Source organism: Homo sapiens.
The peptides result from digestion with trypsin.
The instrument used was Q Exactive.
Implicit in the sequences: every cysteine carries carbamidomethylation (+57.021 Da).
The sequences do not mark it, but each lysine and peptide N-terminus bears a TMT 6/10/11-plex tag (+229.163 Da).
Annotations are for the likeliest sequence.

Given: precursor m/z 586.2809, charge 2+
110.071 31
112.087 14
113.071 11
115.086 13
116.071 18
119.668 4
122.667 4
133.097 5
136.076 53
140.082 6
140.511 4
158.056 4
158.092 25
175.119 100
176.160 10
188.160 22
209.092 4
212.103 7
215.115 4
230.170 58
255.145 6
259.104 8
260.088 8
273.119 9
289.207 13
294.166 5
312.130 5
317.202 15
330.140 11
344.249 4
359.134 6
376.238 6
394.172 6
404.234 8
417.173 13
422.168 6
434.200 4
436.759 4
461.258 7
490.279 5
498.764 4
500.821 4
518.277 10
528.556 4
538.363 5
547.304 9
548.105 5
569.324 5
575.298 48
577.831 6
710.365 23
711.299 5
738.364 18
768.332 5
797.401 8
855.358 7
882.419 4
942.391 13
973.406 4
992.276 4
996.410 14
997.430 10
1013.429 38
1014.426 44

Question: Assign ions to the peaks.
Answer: y1 175.119, y4 434.200, y7 711.299, y8 768.332, y9 855.358, b1 317.202, b2 404.234, b3 461.258, b4 518.277, b5 575.298, b6 738.364, b8 882.419, b9 997.430, y1-NH3 158.092, y2-NH3 273.119, y3-NH3 330.140, y4-NH3 417.173, a1 289.207, a2 376.238, a4 490.279, a5 547.304, a6 710.365, internal-SGGG 259.104, internal-SGD 260.088, imm. R-NH3 112.087, imm. Y 136.076, tag ion 230.170

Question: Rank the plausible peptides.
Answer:
  SSGGGYSGDR: high

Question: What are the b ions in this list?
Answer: b1, b2, b3, b4, b5, b6, b8 and b9.

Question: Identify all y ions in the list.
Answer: y1, y4, y7, y8 and y9.